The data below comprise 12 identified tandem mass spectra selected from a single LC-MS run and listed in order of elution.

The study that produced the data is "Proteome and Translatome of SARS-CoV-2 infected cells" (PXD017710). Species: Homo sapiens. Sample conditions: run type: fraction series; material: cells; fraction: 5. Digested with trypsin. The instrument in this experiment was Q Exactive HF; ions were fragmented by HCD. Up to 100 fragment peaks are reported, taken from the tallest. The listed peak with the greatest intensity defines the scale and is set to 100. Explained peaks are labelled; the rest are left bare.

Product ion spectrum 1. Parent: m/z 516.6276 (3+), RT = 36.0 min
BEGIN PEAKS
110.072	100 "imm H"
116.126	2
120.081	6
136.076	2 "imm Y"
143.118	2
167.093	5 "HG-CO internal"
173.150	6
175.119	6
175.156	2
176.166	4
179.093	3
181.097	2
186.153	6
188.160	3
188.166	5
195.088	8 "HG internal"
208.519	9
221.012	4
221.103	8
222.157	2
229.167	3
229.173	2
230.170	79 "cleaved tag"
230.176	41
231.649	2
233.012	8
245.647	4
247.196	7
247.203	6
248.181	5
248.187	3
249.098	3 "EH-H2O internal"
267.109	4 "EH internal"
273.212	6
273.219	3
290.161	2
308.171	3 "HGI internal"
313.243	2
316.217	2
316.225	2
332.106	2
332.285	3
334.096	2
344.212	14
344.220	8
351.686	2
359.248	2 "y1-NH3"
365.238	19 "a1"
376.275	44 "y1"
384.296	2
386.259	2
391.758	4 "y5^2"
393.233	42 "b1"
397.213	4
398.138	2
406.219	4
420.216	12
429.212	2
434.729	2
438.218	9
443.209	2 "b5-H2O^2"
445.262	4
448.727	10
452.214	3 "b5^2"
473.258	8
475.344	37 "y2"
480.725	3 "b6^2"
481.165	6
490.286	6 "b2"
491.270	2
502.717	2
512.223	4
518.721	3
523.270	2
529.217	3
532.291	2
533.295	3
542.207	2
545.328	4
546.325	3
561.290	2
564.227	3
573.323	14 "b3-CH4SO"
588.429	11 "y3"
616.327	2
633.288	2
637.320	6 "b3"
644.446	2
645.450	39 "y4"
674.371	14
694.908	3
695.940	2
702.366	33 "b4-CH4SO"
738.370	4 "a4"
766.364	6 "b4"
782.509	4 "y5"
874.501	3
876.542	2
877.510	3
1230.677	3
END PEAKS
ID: [TMT6plex]-YPM[Oxidation]EHGIVK[TMT6plex]
Conf.: confident, 99%
PTMs: a TMT 6/10/11-plex tag on the N-terminus, oxidation on M3 and a TMT 6/10/11-plex tag on K9
Cleavages seen: 8 of 8
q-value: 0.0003
Measured neutral mass: 1546.861 Da

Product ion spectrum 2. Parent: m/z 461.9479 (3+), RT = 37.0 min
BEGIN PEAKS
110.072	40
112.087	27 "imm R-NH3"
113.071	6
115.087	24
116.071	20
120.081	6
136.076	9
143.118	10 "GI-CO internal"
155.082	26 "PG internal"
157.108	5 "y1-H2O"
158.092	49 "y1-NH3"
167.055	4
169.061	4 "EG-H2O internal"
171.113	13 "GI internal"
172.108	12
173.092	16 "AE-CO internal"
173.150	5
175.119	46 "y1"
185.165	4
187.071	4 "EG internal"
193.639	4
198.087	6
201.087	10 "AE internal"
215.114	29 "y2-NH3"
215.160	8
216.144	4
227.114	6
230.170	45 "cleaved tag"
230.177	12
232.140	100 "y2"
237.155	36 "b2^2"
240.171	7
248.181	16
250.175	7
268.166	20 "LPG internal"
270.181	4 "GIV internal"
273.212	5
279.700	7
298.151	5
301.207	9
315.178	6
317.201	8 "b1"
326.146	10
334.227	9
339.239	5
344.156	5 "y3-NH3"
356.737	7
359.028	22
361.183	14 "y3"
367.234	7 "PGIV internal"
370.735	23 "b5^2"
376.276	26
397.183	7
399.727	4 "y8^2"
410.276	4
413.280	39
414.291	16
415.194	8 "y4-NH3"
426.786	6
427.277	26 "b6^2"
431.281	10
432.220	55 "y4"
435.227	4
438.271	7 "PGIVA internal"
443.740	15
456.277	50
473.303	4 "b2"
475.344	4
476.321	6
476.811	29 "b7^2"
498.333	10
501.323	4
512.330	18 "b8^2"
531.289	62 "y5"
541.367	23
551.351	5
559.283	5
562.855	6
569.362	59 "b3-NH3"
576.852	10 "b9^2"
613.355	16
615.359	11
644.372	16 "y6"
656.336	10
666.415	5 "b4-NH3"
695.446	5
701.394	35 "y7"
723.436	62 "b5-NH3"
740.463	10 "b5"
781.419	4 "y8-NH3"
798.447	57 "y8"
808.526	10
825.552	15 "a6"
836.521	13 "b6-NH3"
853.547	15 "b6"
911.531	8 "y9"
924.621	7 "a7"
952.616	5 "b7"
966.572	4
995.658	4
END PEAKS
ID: [TMT6plex]-SRLPGIVAEGR
Conf.: confident, 99%
PTMs: a TMT 6/10/11-plex tag on the N-terminus
Cleavages seen: 10 of 10
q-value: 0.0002
Measured neutral mass: 1382.822 Da

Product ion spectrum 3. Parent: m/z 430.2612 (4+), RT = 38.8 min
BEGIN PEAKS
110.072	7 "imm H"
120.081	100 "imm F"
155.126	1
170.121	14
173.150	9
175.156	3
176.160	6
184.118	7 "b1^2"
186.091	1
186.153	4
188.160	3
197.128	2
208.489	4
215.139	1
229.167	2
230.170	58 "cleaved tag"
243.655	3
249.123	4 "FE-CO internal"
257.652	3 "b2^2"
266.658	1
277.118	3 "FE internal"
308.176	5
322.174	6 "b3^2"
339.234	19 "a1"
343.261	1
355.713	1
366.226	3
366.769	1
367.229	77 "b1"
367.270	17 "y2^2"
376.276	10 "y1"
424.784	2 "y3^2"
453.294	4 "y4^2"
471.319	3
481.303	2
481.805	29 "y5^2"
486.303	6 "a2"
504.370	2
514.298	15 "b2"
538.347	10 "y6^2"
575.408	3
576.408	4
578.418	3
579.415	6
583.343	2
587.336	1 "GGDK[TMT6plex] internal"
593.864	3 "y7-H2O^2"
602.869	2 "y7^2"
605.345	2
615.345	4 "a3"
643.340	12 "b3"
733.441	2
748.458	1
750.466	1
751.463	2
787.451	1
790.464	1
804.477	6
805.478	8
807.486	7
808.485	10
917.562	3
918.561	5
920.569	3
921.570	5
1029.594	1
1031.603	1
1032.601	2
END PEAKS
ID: [TMT6plex]-HFELGGDK[TMT6plex]K[TMT6plex]
Conf.: confident, 99%
PTMs: a TMT 6/10/11-plex tag on the N-terminus, a TMT 6/10/11-plex tag on K8 and a TMT 6/10/11-plex tag on K9
Cleavages seen: 8 of 8
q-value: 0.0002
Measured neutral mass: 1717.016 Da

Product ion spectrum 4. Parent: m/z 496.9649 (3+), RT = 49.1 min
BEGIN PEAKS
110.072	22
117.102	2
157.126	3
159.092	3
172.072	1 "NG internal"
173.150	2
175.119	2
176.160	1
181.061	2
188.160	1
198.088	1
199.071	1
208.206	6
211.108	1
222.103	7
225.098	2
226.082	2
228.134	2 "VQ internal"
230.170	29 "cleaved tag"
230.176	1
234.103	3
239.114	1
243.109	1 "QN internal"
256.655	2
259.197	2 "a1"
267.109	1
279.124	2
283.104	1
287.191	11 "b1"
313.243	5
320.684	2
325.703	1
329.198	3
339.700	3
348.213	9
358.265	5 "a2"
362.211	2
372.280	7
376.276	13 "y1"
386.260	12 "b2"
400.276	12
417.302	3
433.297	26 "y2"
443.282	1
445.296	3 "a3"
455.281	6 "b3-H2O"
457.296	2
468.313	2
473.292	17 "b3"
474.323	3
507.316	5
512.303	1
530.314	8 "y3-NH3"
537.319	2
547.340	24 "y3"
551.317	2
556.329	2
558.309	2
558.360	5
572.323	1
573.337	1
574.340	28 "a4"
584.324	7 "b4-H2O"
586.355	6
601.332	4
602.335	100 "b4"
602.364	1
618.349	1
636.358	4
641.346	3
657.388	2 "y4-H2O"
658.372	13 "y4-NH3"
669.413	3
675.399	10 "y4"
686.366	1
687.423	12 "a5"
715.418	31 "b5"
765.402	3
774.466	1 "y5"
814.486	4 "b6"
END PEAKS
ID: [TMT6plex]-GVSEIVQNGK[TMT6plex]
Conf.: confident, 99%
PTMs: a TMT 6/10/11-plex tag on the N-terminus and a TMT 6/10/11-plex tag on K10
Cleavages seen: 9 of 9
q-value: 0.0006
Measured neutral mass: 1487.873 Da

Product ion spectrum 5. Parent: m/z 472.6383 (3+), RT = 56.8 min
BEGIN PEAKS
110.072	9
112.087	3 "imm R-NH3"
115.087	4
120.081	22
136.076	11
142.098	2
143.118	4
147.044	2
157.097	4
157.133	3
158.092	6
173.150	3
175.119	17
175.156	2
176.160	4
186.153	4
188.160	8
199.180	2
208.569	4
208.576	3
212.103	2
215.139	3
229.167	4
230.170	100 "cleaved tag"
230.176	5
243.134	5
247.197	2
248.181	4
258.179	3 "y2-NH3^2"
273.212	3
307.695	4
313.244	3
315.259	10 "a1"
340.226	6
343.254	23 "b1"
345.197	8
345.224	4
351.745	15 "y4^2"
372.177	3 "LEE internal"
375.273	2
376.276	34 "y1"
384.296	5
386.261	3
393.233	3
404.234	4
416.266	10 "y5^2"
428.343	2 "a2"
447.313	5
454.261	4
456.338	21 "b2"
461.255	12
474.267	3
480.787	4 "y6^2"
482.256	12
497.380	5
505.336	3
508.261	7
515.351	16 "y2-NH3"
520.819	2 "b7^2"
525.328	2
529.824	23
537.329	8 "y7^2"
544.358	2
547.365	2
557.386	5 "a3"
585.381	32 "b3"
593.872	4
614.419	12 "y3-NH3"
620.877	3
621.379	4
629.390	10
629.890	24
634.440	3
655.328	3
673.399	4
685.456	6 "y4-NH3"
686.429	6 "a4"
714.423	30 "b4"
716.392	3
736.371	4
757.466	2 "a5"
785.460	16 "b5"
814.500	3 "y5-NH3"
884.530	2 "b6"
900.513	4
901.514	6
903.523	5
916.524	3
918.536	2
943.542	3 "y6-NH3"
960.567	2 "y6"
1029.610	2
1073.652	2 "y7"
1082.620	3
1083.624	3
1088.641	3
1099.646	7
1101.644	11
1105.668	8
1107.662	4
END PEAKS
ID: [TMT6plex]-LLEEAVRK[TMT6plex]
Conf.: confident, 99%
PTMs: a TMT 6/10/11-plex tag on the N-terminus and a TMT 6/10/11-plex tag on K8
Cleavages seen: 7 of 7
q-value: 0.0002
Measured neutral mass: 1414.893 Da

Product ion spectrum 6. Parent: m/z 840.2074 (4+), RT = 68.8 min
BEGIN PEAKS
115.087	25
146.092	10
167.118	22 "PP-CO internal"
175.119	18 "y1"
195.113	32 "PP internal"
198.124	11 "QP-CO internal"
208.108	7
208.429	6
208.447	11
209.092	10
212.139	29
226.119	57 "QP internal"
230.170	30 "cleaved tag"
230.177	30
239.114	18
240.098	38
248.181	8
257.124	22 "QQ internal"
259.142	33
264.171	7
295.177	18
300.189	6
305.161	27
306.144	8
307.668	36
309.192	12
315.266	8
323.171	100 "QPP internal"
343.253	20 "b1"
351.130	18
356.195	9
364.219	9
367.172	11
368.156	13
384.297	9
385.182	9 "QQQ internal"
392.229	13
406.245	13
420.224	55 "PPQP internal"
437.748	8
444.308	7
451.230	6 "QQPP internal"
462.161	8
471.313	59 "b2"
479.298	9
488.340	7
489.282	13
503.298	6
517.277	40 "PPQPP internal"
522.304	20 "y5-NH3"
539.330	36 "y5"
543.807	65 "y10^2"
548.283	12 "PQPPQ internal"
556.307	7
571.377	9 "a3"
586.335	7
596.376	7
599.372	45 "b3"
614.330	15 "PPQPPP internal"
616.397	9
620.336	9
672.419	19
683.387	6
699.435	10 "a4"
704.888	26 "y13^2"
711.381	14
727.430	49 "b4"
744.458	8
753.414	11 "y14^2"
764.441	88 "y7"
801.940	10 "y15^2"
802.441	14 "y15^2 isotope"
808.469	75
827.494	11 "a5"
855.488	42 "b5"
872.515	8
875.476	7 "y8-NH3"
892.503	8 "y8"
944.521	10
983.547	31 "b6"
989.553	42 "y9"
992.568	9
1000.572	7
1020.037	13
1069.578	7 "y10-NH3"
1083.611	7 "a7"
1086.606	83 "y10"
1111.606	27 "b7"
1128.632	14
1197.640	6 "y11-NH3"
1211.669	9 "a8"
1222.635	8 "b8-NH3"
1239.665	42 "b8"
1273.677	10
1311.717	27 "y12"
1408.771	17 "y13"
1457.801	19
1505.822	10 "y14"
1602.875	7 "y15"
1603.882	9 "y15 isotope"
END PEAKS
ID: [TMT6plex]-LQQQQQQQPPQPPPPPPQPPQPQPGPLR
Conf.: confident, 99%
PTMs: a TMT 6/10/11-plex tag on the N-terminus
Cleavages seen: 18 of 27
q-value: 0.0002
Measured neutral mass: 3356.800 Da

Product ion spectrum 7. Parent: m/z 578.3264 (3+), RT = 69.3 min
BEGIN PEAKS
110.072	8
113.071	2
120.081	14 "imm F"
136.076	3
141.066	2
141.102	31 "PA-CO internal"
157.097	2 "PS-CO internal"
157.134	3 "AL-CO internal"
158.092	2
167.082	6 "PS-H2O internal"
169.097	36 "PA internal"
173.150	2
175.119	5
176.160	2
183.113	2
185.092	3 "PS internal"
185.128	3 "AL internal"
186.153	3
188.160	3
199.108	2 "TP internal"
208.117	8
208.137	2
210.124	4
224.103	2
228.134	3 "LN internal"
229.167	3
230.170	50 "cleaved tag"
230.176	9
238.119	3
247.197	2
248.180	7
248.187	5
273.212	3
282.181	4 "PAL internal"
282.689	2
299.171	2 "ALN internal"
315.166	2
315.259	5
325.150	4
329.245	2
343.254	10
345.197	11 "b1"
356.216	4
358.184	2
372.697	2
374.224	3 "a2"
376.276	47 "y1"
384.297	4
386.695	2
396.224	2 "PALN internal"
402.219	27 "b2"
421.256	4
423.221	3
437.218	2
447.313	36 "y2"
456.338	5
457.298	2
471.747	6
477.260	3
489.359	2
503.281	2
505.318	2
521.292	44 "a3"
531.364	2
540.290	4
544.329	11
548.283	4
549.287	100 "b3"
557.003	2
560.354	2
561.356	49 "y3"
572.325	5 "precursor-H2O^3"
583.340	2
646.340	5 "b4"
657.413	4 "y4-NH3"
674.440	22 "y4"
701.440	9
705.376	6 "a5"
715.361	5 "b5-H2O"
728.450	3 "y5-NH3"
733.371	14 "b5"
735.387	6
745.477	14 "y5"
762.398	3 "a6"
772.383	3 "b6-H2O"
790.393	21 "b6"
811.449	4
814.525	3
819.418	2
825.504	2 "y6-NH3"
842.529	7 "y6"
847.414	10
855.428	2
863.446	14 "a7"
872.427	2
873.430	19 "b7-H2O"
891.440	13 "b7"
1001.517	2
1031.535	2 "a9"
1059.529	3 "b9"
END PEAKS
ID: [TMT6plex]-DGFPSGTPALNAK[TMT6plex]
Conf.: confident, 99%
PTMs: a TMT 6/10/11-plex tag on the N-terminus and a TMT 6/10/11-plex tag on K13
Cleavages seen: 12 of 12
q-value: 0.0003
Measured neutral mass: 1731.957 Da

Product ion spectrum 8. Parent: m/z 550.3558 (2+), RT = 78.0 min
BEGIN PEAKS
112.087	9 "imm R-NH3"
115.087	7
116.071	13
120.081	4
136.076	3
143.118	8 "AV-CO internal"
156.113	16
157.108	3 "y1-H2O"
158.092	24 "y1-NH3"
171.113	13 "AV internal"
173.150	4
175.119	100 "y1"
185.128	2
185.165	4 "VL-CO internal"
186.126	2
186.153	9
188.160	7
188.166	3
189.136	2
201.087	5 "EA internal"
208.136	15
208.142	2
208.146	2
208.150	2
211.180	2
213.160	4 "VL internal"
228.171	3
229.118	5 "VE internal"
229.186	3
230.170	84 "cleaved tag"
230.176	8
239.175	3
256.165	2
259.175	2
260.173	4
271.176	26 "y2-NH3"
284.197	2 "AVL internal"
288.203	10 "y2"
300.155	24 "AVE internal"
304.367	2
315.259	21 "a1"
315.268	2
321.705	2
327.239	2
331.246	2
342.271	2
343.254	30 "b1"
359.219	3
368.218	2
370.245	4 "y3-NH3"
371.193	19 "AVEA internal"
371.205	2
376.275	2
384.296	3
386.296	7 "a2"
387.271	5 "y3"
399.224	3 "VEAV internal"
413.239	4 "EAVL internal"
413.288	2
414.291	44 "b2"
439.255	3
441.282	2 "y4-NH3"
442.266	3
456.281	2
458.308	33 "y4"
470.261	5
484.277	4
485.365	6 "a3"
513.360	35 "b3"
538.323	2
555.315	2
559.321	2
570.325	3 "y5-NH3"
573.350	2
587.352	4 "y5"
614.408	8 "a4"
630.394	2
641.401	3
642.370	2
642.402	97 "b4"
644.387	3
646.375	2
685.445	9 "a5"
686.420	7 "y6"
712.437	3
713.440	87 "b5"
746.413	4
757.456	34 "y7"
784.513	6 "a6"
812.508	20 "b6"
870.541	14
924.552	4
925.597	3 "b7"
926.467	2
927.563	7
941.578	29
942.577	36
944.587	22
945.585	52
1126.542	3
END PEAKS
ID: [TMT6plex]-LAVEAVLR
Conf.: confident, 99%
PTMs: a TMT 6/10/11-plex tag on the N-terminus
Cleavages seen: 7 of 7
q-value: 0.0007
Measured neutral mass: 1098.697 Da

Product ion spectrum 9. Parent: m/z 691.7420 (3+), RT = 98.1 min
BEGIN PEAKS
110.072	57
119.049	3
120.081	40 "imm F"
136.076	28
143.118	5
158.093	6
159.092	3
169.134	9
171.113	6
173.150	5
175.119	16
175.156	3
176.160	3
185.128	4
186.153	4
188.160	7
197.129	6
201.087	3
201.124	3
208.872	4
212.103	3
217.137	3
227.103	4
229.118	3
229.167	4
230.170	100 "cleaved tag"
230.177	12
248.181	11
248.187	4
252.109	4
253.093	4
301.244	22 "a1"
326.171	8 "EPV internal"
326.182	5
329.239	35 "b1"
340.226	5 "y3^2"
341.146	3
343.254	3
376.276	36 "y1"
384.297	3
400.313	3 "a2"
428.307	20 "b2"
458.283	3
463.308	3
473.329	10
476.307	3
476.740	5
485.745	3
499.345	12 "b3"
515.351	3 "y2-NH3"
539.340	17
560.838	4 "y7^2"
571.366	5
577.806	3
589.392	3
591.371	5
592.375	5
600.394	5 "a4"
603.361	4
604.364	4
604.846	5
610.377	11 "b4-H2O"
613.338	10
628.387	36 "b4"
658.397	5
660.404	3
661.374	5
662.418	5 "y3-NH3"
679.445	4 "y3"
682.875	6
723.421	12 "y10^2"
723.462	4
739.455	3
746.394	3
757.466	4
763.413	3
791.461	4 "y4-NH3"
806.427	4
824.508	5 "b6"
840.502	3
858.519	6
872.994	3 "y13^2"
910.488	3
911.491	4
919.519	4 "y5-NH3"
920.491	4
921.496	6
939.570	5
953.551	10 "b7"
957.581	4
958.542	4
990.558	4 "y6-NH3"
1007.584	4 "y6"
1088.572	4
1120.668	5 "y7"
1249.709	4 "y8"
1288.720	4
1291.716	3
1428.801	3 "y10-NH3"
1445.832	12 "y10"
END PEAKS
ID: [TMT6plex]-VVAEPVELAQEFRK[TMT6plex]
Conf.: confident, 99%
PTMs: a TMT 6/10/11-plex tag on the N-terminus and a TMT 6/10/11-plex tag on K14
Cleavages seen: 9 of 13
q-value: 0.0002
Measured neutral mass: 2072.204 Da

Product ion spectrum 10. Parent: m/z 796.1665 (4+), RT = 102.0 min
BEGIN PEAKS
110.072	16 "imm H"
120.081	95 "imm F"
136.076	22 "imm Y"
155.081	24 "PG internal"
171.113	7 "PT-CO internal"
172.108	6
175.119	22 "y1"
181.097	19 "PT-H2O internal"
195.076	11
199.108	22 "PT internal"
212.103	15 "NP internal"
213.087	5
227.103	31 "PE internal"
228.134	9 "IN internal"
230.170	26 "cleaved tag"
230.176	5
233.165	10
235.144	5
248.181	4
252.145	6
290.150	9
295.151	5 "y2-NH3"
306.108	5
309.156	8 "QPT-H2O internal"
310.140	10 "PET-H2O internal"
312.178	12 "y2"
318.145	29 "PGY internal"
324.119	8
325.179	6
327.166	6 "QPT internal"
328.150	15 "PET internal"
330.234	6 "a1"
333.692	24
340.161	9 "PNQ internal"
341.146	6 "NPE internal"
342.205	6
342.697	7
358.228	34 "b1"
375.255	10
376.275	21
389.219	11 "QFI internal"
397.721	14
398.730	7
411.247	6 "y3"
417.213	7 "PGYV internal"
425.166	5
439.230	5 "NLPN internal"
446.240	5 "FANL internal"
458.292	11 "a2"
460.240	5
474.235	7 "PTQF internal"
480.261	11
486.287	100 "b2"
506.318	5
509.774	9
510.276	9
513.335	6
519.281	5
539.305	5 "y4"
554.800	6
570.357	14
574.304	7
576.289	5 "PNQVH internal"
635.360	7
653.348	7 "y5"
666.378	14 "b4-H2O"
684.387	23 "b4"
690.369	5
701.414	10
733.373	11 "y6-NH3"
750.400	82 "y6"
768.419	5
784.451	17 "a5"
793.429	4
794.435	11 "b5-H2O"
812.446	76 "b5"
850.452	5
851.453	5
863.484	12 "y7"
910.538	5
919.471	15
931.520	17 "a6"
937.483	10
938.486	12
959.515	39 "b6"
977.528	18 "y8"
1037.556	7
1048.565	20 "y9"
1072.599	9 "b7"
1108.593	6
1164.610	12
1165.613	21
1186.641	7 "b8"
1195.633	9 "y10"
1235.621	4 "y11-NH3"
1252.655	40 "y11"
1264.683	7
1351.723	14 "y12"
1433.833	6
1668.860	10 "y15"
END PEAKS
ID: [TMT6plex]-QQPTQFINPETPGYVGFANLPNQVHR
Conf.: confident, 99%
PTMs: a TMT 6/10/11-plex tag on the N-terminus
Cleavages seen: 20 of 25
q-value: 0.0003
Measured neutral mass: 3180.637 Da
Probably mixed in: [TMT6plex]-YLEGTGSVAGVVLLPEGHK[TMT6plex] (3+), giving 376.275 is y1, 506.318 is b2, 513.335 is y2, 570.357 is y3, 635.360 is b3, 793.429 is b5, 850.452 is b6, 937.483 is b7, 1164.610 is b10

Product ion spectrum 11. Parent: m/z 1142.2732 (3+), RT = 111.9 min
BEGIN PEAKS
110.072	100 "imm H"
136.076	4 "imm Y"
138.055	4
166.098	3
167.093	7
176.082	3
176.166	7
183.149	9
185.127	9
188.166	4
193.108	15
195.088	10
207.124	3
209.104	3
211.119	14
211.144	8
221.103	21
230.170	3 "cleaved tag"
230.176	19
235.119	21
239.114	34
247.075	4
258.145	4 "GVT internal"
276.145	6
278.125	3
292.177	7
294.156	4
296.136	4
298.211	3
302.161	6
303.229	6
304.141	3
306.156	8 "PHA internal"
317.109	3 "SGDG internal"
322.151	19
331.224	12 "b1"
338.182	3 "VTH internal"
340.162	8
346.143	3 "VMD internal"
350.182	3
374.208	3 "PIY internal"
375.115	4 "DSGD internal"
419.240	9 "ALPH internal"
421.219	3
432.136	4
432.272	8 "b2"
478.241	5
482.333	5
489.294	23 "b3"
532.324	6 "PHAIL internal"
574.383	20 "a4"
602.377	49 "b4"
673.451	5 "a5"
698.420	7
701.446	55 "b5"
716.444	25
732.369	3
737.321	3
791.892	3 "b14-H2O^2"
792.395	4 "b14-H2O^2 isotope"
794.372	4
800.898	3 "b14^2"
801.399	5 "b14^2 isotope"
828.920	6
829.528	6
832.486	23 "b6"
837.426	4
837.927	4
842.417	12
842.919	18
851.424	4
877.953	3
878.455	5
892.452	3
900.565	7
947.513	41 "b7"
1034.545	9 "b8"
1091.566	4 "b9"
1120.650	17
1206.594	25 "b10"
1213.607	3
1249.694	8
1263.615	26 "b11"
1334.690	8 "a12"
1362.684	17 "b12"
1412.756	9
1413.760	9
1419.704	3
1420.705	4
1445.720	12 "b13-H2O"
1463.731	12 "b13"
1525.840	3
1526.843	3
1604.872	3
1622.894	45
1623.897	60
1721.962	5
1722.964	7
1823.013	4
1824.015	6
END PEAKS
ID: [TMT6plex]-TTGIVMDSGDGVTHIVPIYEGYALPHAILR
Conf.: fairly confident, 90%
PTMs: a TMT 6/10/11-plex tag on the N-terminus
Cleavages seen: 14 of 29
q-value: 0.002
Measured neutral mass: 3423.798 Da

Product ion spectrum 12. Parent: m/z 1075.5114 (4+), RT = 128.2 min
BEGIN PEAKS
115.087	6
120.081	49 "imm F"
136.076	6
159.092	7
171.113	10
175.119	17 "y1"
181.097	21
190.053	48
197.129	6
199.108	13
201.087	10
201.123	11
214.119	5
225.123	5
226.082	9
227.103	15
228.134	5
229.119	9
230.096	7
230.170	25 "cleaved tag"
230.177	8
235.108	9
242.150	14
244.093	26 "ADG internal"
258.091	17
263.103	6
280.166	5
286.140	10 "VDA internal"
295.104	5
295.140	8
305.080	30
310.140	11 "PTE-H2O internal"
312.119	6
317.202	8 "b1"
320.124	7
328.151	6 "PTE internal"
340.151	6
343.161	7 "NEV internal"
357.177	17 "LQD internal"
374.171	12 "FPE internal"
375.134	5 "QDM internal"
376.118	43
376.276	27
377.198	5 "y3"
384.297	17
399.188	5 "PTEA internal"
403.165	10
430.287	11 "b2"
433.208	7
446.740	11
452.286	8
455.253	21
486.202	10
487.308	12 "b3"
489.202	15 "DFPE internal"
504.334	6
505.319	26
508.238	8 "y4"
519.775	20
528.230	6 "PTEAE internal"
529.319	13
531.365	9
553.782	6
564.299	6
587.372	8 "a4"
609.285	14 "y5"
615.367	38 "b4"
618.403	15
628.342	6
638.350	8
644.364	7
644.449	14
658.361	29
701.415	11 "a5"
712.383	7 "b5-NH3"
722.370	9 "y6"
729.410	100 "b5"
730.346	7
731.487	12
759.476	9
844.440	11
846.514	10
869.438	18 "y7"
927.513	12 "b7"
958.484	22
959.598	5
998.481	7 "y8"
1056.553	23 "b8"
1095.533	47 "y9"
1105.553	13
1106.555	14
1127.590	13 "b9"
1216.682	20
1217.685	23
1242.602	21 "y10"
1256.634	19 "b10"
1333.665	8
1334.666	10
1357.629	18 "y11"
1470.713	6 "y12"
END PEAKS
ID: [TMT6plex]-SLGQNPTEAELQDMINEVDADGNGTIDFPEFLTMMAR
Conf.: confident, 99%
PTMs: a TMT 6/10/11-plex tag on the N-terminus
Cleavages seen: 20 of 36
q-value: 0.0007
Measured neutral mass: 4298.016 Da